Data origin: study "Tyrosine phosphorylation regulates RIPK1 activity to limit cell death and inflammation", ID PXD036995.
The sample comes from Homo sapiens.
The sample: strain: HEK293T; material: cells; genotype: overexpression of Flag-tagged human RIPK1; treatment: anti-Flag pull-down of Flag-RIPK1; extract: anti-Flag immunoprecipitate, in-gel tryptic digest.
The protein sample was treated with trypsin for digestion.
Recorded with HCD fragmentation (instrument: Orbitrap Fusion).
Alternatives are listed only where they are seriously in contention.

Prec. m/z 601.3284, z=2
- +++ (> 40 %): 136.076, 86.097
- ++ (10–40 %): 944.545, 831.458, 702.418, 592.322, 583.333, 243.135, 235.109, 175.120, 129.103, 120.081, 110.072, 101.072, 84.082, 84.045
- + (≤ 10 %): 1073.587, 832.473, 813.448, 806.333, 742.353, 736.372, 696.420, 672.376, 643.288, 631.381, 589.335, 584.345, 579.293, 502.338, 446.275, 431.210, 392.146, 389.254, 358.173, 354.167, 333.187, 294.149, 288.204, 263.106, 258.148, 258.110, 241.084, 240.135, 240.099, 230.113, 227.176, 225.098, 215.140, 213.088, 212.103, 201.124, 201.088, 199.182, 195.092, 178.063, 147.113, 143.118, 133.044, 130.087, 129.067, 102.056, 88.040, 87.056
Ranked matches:
  QELEAELTLR	very strong
Elemental formula: C51H88N14O19
Mass error: +6.0 ppm
Explained intensity: 50%
Measured neutral mass: 1200.642 Da
Order not shown by the fragments: none
Ions assigned: imm(E-H2O) (84.05), imm(L/I) (86.10), a1 (101.07), imm(E) (102.06), y1 (175.12), int. EA (201.09), int. LT (215.14), a2 (230.11), b2-H2O (240.10), b2-NH3 (241.08), int. EL (243.14), b2 (258.11), y2 (288.20), b3-NH3 (354.17), y3 (389.25), y4 (502.34), precursor-H2O^2+ (592.32), y5 (631.38), y6 (702.42), y7-H2O (813.45), y7 (831.46), y8 (944.55), y9 (1073.59)